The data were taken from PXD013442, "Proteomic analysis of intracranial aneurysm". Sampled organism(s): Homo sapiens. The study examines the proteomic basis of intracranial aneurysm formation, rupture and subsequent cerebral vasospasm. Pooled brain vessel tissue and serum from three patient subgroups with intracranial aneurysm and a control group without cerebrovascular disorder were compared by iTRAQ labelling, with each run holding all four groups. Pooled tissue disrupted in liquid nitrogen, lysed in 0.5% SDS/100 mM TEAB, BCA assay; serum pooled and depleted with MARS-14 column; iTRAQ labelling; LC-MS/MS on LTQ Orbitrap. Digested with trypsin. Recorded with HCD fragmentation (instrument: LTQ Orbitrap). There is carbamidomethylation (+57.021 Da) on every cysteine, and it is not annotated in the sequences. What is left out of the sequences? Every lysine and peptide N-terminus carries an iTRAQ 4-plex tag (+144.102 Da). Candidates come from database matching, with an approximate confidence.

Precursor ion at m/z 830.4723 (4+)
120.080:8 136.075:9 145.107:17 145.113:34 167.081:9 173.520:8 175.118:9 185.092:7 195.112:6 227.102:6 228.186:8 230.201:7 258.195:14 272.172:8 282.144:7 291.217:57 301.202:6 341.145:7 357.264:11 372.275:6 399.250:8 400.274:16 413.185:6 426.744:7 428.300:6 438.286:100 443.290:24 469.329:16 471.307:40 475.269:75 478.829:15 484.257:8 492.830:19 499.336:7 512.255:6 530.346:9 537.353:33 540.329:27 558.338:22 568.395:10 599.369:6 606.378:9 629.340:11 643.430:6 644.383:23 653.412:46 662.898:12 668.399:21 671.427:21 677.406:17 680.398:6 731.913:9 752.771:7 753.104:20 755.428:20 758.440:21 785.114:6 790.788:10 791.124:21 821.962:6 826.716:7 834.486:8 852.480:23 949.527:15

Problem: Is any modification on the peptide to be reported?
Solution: No.

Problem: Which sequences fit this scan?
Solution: LVNSLYPDGSKPVKVPENPPSMVFK (near certain)

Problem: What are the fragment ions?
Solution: y2 (438.286), y7^2 (475.269), y1 (291.217), b5-18 (653.412), b3 (471.307), y3 (537.353), b4-18 (540.329), b14^3 (644.383), y6 (852.480), b4 (558.338), y4 (668.399), b18^3 M+1 (791.124), b5 (671.427), y17^3 (758.440), y5 (755.428), b15^3 (677.406), int. KPV (469.329), y7 (949.527), b1 (258.195), b2 (357.264), int. PDGSK (629.340), b18^3 (790.788), int. PVKV (568.395), b11^2 (731.913), int. PS-18 (167.081), Imm-Y (136.075), a4 (530.346), b6 (834.486), Imm-F (120.080), int. PEN (341.145), b17^3 (752.771), a1 (230.201), int. PS (185.092), int. PPS (282.144), y6^2 (426.744), int. VK (372.275), int. PE (227.102), int. PP (195.112), int. PPSMV (512.255), a5 (643.430), int. PPSM (413.185), y12-18^2 (821.962)

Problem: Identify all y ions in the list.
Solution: y1, y2, y3, y4, y5, y6, y7 and y17.

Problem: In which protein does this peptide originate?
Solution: Transgelin (TAGLN, Q01995), residues 65 to 89.